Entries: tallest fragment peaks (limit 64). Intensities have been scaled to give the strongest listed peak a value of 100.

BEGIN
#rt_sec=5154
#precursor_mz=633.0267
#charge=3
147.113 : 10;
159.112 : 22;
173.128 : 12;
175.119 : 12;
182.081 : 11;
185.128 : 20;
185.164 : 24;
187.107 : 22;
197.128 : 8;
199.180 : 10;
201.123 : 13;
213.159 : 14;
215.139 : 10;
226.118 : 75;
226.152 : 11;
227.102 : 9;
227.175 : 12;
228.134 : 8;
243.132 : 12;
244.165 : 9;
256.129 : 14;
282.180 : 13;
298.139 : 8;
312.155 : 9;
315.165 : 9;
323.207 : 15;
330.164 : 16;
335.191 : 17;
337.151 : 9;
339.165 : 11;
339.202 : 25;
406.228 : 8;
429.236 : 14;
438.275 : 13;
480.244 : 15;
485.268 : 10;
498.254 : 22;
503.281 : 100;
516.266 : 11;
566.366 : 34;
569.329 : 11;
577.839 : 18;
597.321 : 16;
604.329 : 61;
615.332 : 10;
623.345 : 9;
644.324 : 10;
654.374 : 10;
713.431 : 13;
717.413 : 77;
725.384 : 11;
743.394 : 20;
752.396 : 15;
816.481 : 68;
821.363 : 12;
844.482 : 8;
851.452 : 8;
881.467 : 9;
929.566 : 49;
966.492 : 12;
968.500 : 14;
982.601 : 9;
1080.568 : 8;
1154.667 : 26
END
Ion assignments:
| m/z | ion |
|---|---|
| 503.28 | y5 |
| 717.41 | y7 |
| 226.12 | internal-QP |
| 816.48 | y8 |
| 604.33 | y6 |
| 929.57 | y9 |
| 1154.67 | y11 |
| 339.20 | internal-PQL |
| 185.16 | internal-LV-28 |
| 187.11 | b2 |
| 498.25 | b5-18 |
| 159.11 | a2 |
| 743.39 | b7 |
| 577.84 | y11^2 |
| 335.19 | y3 |
| 597.32 | b6-18 |
| 330.16 | internal-SLE |
| 256.13 | internal-PAS |
| 213.16 | internal-LV |
| 968.50 | b9 |
| 429.24 | b4 |
| 201.12 | internal-SL |
| 282.18 | b3-18 |
| 173.13 | internal-SL-28 |
| 243.13 | internal-LE |
| 725.38 | b7-18 |
| 516.27 | b5 |
| 569.33 | y11-17^2 |
| 615.33 | b6 |
| 485.27 | y5-18 |
| 147.11 | y1 |
| 215.14 | internal-IT |
| 312.16 | internal-SLE-18 |
| 315.17 | internal-SVQ |
| 197.13 | internal-IT-18 |
| 406.23 | y4 |
| 228.13 | internal-VQ |
Leading candidate: VSLESVQPQLVITPASTK - high, 99%
Modifications: none
Chemical formula: C84H145N21O28
Theoretical neutral mass: 1896.0568 Da
Precursor error: +0.8 ppm
Bond coverage: 13 of 17
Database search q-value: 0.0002
From protein: Marker of proliferation Ki-67 (Mki67, D4A0Y6)
Species: Rattus norvegicus
Precursor neutral mass: 1896.058 Da
Residues whose order the peaks leave open: V1-S2, L3-E4, P8-Q9, S16-T17

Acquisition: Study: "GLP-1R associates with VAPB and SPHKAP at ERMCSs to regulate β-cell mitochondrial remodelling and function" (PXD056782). In terms of species, the sample is from Rattus norvegicus. Experimental condition: material: beta cell line (insulinoma cells); extract: anti-FLAG co-immunoprecipitate, on-bead tryptic digest. Digestion enzyme: trypsin. The spectra come from Q Exactive, and fragmentation was by HCD.